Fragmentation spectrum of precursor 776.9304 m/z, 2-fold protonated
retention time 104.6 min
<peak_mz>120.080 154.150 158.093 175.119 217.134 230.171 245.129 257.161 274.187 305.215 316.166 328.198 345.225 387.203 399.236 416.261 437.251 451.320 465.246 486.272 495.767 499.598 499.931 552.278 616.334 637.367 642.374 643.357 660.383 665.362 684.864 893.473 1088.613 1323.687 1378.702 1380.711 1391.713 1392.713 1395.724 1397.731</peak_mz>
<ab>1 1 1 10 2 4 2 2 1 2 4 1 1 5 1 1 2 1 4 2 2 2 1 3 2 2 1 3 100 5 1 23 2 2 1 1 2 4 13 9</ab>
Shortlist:
1. (tmtpro)-C(cam)SLLDPFAAVR (prob. 0.99)
Backbone bonds with an ion: 8 of 10; Neutral mass: 1551.846 Da; Order not fixed by the main ion series: L4-D5, P6-F7
Fragment assignments: 660.383 y6, 893.473 b5, 175.119 y1, 387.203 PFAA internal, 665.362 b3, 316.166 PFA internal, 465.246 b1, 643.357 y6-NH3, 552.278 b2, 245.129 PF internal, 217.134 PF-CO internal, 486.272 PFAAV internal, 305.215 tag ion, 1088.613 y10, 257.161 y2-NH3, 637.367 a3, 437.251 a1, 328.198 y3-NH3, 416.261 y4, 345.225 y3, 120.080 Imm-F, 158.093 y1-NH3, 399.236 y4-NH3, 274.187 y2

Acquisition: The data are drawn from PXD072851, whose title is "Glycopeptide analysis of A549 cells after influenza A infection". Sample conditions: organism: Homo sapiens; influenza A virus; strain: A549; material: cells; fraction: F14. Proteins were cut into peptides with trypsin. The technique used to fragment the peptides was HCD.